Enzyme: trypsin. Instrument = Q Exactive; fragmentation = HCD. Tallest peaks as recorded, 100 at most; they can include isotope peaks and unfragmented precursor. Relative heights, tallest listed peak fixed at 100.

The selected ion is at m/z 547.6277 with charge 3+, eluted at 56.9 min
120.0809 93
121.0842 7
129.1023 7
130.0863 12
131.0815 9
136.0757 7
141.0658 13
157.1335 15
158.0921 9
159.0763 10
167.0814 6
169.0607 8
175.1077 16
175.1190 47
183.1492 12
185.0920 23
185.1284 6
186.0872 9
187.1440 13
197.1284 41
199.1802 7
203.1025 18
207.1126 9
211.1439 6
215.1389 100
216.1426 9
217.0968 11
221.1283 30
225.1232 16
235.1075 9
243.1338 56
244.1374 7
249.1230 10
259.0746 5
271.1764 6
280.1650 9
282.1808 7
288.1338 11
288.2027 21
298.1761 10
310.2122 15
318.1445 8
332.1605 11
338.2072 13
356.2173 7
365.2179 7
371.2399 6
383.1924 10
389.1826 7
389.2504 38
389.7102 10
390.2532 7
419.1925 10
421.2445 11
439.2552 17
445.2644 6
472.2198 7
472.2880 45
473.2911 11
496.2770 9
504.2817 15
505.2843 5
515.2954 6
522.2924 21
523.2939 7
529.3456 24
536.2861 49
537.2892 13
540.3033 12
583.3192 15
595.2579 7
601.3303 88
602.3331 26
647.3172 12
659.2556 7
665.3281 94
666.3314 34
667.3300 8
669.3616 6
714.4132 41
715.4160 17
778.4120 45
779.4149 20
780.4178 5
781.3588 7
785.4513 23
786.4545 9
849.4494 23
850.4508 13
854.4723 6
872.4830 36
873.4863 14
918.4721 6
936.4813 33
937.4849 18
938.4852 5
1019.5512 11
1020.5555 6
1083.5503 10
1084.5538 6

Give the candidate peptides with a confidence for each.
ELITTFSALEM(+15.99)TLR
Probability correct: 0.99

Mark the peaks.
120.0809 is F immonium; 121.0842 is F immonium M+1; 131.0815 is internal SA-CO; 141.0658 is internal SA-H2O; 157.1335 is internal AL-CO; 158.0921 is y1-NH3; 159.0763 is internal SA; 175.1077 is internal TT-CO; 175.1190 is y1; 185.0920 is internal TT-H2O; 185.1284 is internal AL; 203.1025 is internal TT; 207.1126 is internal FS-CO; 215.1389 is a2; 216.1426 is a2 M+1; 217.0968 is internal FS-H2O; 221.1283 is internal TF-CO; 225.1232 is b2-H2O; 235.1075 is internal FS; 243.1338 is b2; 244.1374 is b2 M+1; 249.1230 is internal TF; 271.1764 is y2-NH3; 288.2027 is y2; 338.2072 is b3-H2O; 356.2173 is b3; 371.2399 is y3-H2O; 389.2504 is y3; 389.7102 is y6++; 390.2532 is y3 M+1; 439.2552 is b4-H2O; 472.2880 is y4-CH4SO; 473.2911 is y4-CH4SO M+1; 536.2861 is y4; 537.2892 is y4 M+1; 540.3033 is b5-H2O; 601.3303 is y5-CH4SO; 602.3331 is y5-CH4SO M+1; 647.3172 is y5-H2O; 665.3281 is y5; 666.3314 is y5 M+1; 667.3300 is y5 M+2; 714.4132 is y6-CH4SO; 715.4160 is y6-CH4SO M+1; 778.4120 is y6; 779.4149 is y6 M+1; 780.4178 is y6 M+2; 785.4513 is y7-CH4SO; 786.4545 is y7-CH4SO M+1; 849.4494 is y7; 850.4508 is y7 M+1; 872.4830 is y8-CH4SO; 873.4863 is y8-CH4SO M+1; 918.4721 is y8-H2O; 936.4813 is y8; 937.4849 is y8 M+1; 938.4852 is y8 M+2; 1019.5512 is y9-CH4SO; 1020.5555 is y9-CH4SO M+1; 1083.5503 is y9; 1084.5538 is y9 M+1

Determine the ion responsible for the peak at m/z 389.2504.
The ion y3 accounts for m/z 389.2504: the last 3 residues (TLR), charge 1+.

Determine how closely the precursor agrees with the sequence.
The m/z should be 547.6236 in theory, so the error is +7.4 ppm.

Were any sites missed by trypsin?
Zero missed sites.